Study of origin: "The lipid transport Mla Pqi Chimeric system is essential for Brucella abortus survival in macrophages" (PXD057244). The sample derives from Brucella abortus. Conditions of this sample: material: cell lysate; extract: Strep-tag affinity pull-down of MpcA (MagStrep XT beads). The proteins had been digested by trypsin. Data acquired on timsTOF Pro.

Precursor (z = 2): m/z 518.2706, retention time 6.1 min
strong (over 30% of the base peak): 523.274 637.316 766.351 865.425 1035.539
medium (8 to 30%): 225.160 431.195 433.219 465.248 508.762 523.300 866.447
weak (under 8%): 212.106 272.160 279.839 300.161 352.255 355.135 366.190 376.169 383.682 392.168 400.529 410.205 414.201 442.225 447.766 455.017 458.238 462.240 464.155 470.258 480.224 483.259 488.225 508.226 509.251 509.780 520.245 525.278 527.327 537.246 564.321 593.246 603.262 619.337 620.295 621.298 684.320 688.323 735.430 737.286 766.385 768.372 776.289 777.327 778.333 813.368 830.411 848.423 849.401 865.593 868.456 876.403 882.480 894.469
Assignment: AVVENPNHR
Confidence: very strong, 98%
Elemental formula: C43H70N16O14 | Explained intensity: 43% | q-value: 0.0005 | Species: Brucella abortus
Peak assignments:
523.274,y4
637.316,y5
766.351,y6
383.682,y6^2
865.425,y7
433.219,y7^2
620.295,y5-NH3